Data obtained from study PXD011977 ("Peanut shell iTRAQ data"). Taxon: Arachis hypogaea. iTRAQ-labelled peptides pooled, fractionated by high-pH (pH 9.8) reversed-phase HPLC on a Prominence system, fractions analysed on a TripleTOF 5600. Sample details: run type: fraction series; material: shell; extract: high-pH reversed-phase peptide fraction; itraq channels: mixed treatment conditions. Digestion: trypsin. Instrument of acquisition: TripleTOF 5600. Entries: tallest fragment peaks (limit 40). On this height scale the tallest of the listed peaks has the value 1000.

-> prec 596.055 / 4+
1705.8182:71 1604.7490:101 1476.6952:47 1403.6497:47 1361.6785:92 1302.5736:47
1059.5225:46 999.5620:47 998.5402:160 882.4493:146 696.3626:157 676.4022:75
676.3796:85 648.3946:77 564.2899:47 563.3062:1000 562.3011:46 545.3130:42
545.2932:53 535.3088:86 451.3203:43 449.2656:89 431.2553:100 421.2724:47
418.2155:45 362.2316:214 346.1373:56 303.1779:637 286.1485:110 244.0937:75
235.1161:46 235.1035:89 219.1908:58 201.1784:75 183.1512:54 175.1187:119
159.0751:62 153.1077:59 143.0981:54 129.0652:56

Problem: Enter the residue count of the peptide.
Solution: A total of 19 residues.

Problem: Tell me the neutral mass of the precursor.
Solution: The calculation (m/z − 1.00728) × 4 returns 2380.191 Da.

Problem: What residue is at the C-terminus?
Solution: Arginine [R].

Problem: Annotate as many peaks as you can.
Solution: y1 (175.12), y2 (303.18), y8 (998.54), y11 (1361.68), y12 (1476.70), y14 (1604.75), y15 (1705.82), b1 (362.23), b2 (449.27), b3 (563.31), b4 (676.40), y2-NH3 (286.15), y7-NH3 (882.45), b2-H2O (431.26), b3-H2O (545.29), a2 (421.27), a3 (535.31), a4 (648.39), int. GA (129.07), int. TG (159.08), int. DQ (244.09)

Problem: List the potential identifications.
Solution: [+304.2054]-GSNITGADFTDVPLRDDQR (confidence 0.99)

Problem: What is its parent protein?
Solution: Thylakoid lumenal 15 kDa protein (Ahy_B03g063062, A0A444ZW84), residues 175 to 193; number of other genes with the same peptide: 1.